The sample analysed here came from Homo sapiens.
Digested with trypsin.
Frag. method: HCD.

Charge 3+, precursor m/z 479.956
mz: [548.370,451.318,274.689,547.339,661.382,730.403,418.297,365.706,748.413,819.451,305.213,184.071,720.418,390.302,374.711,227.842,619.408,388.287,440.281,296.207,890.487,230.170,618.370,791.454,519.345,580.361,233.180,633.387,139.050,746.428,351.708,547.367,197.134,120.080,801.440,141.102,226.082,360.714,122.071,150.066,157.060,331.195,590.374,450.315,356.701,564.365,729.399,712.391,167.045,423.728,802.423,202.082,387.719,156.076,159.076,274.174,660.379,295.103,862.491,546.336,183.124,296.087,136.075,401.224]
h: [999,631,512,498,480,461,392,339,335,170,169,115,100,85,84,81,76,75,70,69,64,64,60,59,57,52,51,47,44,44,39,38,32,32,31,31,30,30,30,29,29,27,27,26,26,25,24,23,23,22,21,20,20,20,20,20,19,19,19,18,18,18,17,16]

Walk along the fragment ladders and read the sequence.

The precursor sits at m/z 479.956 with charge 3+, so the neutral mass is 1436.846 Da.

Reading the y ions from the C-terminus, with water plus a proton (19.018) as the start:
y1 451.318: +432.300 = K(+304.21)
y2 548.370: +97.052 = P
y3 619.408: +71.038 = A
Remainder from the last y ion to MH+: 818.45 = a gap (residues unknown)

b series, read from the N-terminus, starting from a proton (1.007):
b1 418.297: +417.290 = L/I with the terminal +304.21
b2 547.339: +129.042 = E
b3 661.382: +114.043 = N
b4 748.413: +87.031 = S
b5 819.451: +71.038 = A
b6 890.487: +71.036 = A
From the final b ion to the full peptide (MH+, water subtracted): 529.36 = a mass that would fit K(+304.21) + P

Calculated mass 1436.848 Da; matched peptide [TMTpro]-LENSAAPK[TMTpro]. Telling L from I takes more than these masses.

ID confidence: 99%
Peak assignments:
| m/z | ion |
|---|---|
| 451.318 | y1 |
| 548.370 | y2 |
| 274.689 | y2^2 |
| 619.408 | y3 |
| 418.297 | b1 |
| 547.339 | b2 |
| 661.382 | b3 |
| 748.413 | b4 |
| 819.451 | b5 |
| 890.487 | b6 |
| 730.403 | b4-H2O |
| 801.440 | b5-H2O |
| 802.423 | b5-NH3 |
| 390.302 | a1 |
| 519.345 | a2 |
| 633.387 | a3 |
| 720.418 | a4 |
| 791.454 | a5 |
| 862.491 | a6 |
| 159.076 | SA internal |
| 184.071 | NS-H2O internal |
| 202.082 | NS internal |
| 305.213 | cleaved tag |